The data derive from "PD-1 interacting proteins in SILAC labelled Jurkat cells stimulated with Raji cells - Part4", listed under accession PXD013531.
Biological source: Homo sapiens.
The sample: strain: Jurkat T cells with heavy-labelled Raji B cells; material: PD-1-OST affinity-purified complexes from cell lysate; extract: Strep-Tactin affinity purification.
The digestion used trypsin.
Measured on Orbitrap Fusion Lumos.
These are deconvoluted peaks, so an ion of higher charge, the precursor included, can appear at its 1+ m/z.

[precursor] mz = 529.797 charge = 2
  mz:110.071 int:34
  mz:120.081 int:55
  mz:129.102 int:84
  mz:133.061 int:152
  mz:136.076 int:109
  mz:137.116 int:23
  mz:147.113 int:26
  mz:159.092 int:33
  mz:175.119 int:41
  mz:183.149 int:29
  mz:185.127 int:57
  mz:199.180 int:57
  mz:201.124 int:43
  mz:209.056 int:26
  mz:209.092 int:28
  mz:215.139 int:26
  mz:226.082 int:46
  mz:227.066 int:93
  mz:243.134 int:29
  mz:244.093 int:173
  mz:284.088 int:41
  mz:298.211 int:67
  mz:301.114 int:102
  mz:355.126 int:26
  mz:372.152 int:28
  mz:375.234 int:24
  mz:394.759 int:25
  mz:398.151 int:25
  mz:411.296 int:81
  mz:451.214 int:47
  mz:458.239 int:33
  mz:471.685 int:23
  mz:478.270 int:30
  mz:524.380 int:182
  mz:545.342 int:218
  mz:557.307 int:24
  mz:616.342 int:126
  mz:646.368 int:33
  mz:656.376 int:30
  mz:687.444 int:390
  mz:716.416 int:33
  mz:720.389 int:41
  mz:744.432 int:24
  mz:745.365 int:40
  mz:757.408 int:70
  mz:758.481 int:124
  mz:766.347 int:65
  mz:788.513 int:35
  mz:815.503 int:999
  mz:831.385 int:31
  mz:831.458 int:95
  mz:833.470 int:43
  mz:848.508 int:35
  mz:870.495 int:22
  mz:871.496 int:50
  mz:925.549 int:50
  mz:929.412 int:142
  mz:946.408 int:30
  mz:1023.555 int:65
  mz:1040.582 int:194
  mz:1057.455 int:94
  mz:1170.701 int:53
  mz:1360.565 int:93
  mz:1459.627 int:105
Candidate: DQGAYLILR[Label:13C(6)15N(4)]
ID confidence: 99%
Elemental formula: C41[13C]6H77N9[15N]4O14; Explained intensity: 48%; Backbone bonds with an ion: 7 of 8; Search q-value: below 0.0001; From protein: Protein HGH1 homolog (HGH1, Q9BTY7); Residues: 308-316; Organism: Homo sapiens; Neutral mass: 1057.579 Da
Assignments:
136.076 → imm(Y)
185.127 → y1
226.082 → b2-H2O
227.066 → b2-NH3
244.093 → b2
284.088 → b3-NH3
298.211 → y2
301.114 → b3
355.126 → b4-NH3
372.152 → b4
411.296 → y3
524.380 → y4
687.444 → y5
758.481 → y6
815.503 → y7